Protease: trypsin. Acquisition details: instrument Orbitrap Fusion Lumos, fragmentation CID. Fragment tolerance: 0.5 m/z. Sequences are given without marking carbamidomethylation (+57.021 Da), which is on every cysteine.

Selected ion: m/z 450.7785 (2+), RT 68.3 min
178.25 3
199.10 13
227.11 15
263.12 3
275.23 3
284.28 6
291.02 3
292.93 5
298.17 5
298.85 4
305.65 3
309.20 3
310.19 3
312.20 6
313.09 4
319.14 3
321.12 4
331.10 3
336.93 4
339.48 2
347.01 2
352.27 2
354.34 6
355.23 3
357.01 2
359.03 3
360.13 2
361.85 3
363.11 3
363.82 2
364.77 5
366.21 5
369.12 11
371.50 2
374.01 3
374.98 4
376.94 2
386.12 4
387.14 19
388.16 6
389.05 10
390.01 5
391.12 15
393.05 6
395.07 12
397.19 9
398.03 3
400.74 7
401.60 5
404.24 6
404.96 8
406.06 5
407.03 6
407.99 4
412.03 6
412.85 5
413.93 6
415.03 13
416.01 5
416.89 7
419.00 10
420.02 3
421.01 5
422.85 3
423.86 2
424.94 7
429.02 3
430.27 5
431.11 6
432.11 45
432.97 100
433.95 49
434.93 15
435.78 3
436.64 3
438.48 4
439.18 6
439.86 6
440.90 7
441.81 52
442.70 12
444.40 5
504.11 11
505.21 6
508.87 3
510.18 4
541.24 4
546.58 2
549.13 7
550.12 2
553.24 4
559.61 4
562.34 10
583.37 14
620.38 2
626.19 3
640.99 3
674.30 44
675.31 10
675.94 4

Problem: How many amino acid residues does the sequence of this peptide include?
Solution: The peptide is 8 residues long.

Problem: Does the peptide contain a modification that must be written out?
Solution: No modification to report.

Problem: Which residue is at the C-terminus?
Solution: Arginine [R].

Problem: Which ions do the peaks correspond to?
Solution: a2 (199.10); b2 (227.11); y3 (391.12); b4 (397.19); b4 M+1 (398.03); p-18^2 (441.81); y4 (504.11); y6 (674.30); y6 M+1 (675.31)

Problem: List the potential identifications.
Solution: ILGLLESR [fairly confident, 85%]

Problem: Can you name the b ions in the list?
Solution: b2 and b4.

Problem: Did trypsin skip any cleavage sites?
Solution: Missed cleavages: none.

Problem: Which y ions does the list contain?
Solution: y3, y4 and y6.